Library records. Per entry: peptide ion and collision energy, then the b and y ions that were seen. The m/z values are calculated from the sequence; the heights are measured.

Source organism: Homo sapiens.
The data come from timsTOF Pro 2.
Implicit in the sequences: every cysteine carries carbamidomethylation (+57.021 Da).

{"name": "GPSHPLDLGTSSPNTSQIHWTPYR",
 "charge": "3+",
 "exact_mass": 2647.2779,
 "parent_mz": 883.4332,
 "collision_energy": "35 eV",
 "mass_to_charge": [379.172, 430.214, 435.235, 536.283, 704.336, 722.362, 750.373, 817.420, 859.421, 972.505, 1057.009, 1100.564, 1135.564, 1149.553],
 "intensity": [77, 51, 56, 100, 54, 47, 41, 28, 37, 40, 60, 35, 38, 48],
 "annotation": ["b4", "y6²⁺", "y3", "y4", "b7", "y5", "y12²⁺", "b8", "y6", "y7", "b20²⁺", "y8", "y20²⁺", "b12"]}

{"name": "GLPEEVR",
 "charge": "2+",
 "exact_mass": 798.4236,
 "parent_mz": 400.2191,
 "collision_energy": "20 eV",
 "mass_to_charge": [268.166, 274.187, 397.208, 403.230, 526.251, 532.273, 625.319],
 "intensity": [22, 13, 13, 15, 16, 100, 8],
 "annotation": ["b3", "y2", "b4", "y3", "b5", "y4", "b6"]}

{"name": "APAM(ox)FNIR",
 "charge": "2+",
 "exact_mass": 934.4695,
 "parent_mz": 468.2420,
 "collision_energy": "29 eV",
 "mass_to_charge": [288.203, 549.314, 696.350, 767.387, 864.440],
 "intensity": [30, 100, 46, 95, 10],
 "annotation": ["y2", "y4", "y5", "y6", "y7"]}

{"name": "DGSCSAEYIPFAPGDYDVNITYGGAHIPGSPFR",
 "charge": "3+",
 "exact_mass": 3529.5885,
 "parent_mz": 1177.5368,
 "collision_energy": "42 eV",
 "mass_to_charge": [420.118, 578.188, 629.820, 660.346, 680.344, 707.230, 773.430, 793.907, 843.442, 870.293, 900.955, 983.378, 1038.548, 1095.569, 1117.037, 1152.556, 1227.499, 1274.616, 1298.536, 1331.158, 1412.690, 1472.765],
 "intensity": [45, 70, 31, 69, 63, 37, 10, 34, 23, 97, 25, 100, 29, 33, 81, 50, 27, 89, 28, 43, 26, 31],
 "annotation": ["b4", "b6", "y12²⁺", "y6", "y13²⁺", "b7", "y7", "y15²⁺", "y16²⁺", "b8", "y17²⁺", "b9", "y10", "y11", "y21²⁺", "y22²⁺", "b11", "y24²⁺", "b12", "y25²⁺", "y26²⁺", "y14"]}

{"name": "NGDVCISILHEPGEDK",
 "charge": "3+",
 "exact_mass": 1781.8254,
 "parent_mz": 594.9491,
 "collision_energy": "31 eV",
 "mass_to_charge": [545.257, 562.783, 619.325, 699.340, 748.874, 806.388, 811.358, 1124.558],
 "intensity": [31, 62, 11, 100, 47, 77, 41, 37],
 "annotation": ["y5", "y10²⁺", "y11²⁺", "y12²⁺", "y13²⁺", "y14²⁺", "y7", "y10"]}

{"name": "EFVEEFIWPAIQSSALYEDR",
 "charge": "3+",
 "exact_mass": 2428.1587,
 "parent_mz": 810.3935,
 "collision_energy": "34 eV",
 "mass_to_charge": [419.188, 505.229, 591.293, 634.272, 675.338, 695.336, 766.373, 768.378, 781.340, 853.405, 940.437, 1080.504, 1248.594, 1252.617],
 "intensity": [39, 40, 26, 30, 30, 37, 58, 100, 57, 40, 33, 23, 21, 32],
 "annotation": ["y3", "b4", "y10²⁺", "b5", "y12²⁺", "y5", "y6", "y13²⁺", "b6", "y7", "y8", "b8", "b10", "y11"]}

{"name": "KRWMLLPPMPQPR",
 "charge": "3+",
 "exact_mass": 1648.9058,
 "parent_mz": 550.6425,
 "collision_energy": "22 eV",
 "mass_to_charge": [301.665, 358.207, 411.718, 414.749, 468.260, 497.283, 524.802, 577.322, 590.323, 602.323, 628.324, 715.407, 725.376, 822.429, 828.491, 935.513, 1048.597],
 "intensity": [64, 47, 97, 67, 87, 27, 90, 38, 42, 65, 26, 100, 31, 88, 62, 24, 17],
 "annotation": ["b4²⁺", "b5²⁺", "y7²⁺", "b6²⁺", "y8²⁺", "y4", "y9²⁺", "b9²⁺", "y10²⁺", "b4", "y5", "b5", "y6", "y7", "b6", "y8", "y9"]}

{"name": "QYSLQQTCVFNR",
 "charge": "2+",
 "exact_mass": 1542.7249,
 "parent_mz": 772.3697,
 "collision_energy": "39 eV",
 "mass_to_charge": [436.230, 620.304, 695.329, 849.410, 924.436, 1052.494, 1252.610],
 "intensity": [80, 76, 84, 38, 100, 46, 40],
 "annotation": ["y3", "b5", "y5", "b7", "y7", "y8", "y10"]}

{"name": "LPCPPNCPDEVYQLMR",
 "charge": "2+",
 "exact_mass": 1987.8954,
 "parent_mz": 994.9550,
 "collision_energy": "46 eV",
 "mass_to_charge": [371.175, 468.228, 679.323, 809.434, 938.476, 1053.503, 1150.556, 1180.476],
 "intensity": [93, 36, 87, 49, 100, 67, 62, 70],
 "annotation": ["b3", "b4", "b6", "y6", "y7", "y8", "y9", "b10"]}

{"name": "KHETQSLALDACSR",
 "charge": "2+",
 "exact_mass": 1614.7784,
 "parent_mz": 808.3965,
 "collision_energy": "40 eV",
 "mass_to_charge": [493.219, 496.251, 711.342, 721.330, 792.367, 905.451, 1120.542, 1221.589, 1350.632],
 "intensity": [71, 46, 54, 100, 41, 98, 99, 68, 12],
 "annotation": ["y4", "b4", "b6", "y6", "y7", "y8", "y10", "y11", "y12"]}